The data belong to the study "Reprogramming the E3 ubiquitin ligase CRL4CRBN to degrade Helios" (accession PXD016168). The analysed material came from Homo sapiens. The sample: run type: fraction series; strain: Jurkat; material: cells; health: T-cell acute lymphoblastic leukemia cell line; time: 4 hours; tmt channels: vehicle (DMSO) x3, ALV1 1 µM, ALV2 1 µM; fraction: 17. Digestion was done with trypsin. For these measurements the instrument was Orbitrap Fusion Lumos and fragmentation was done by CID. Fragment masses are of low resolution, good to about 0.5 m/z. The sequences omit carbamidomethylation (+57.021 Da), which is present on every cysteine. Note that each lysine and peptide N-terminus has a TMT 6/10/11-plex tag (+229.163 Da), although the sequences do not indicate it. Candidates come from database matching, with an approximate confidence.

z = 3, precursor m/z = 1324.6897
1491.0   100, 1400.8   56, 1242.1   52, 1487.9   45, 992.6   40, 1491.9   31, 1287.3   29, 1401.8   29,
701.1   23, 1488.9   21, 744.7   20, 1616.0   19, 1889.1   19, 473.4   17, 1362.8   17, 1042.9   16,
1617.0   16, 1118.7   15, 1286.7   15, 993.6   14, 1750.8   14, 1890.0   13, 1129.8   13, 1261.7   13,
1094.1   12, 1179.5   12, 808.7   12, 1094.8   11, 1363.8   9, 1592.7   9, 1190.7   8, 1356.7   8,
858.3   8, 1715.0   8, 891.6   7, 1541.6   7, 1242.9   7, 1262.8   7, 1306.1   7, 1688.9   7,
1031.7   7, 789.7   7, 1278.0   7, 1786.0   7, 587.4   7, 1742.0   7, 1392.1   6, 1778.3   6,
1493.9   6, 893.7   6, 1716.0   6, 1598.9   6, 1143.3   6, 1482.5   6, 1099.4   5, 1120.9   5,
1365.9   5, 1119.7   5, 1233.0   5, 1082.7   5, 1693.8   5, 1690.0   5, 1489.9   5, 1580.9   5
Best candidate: STPSTSTTPTATQPTSLGQLAVQSPGQSNQTTNPK
Conf.: 99%
Competing matches: nothing close
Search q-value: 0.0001 | From protein: Pogo transposable element with ZNF domain (POGZ, Q7Z3K3) | Position in protein: 251-285 | Protein's organism: Homo sapiens | Measured neutral mass: 3971.047 Da
Fragment annotation: 473.4 (y2); 587.4 (y3); 701.1 (y11 2+); 744.7 (y12 2+); 789.7 (y5); 808.7 (y13 2+); 858.3 (y14 2+); 891.6 (b7); 893.7 (y15 2+); 992.6 (b8); 993.6 (b8 isotope); 1031.7 (y7); 1042.9 (y18 2+); 1094.1 (b20 2+); 1099.4 (y19 2+); 1118.7 (y8); 1119.7 (y8 isotope); 1120.9 (b21-H2O 2+); 1129.8 (b21 2+); 1179.5 (b22 2+); 1190.7 (b10); 1242.1 (y22 2+); 1261.7 (b11); 1262.8 (b11 isotope); 1286.7 (b24 2+ or y10-NH3); 1356.7 (y24 2+); 1362.8 (b12); 1392.1 (y25 2+); 1400.8 (y11); 1401.8 (y11 isotope); 1487.9 (y12); 1488.9 (y12 isotope); 1491.0 (y27 2+); 1541.6 (y28 2+); 1592.7 (b30 2+); 1598.9 (y13-NH3); 1616.0 (y13); 1617.0 (y13 isotope); 1688.9 (b15); 1690.0 (b15 isotope); 1715.0 (y14); 1716.0 (y14 isotope); 1750.8 (b33 2+); 1778.3 (y33 2+); 1786.0 (y15); 1889.1 (b17); 1890.0 (b17 isotope)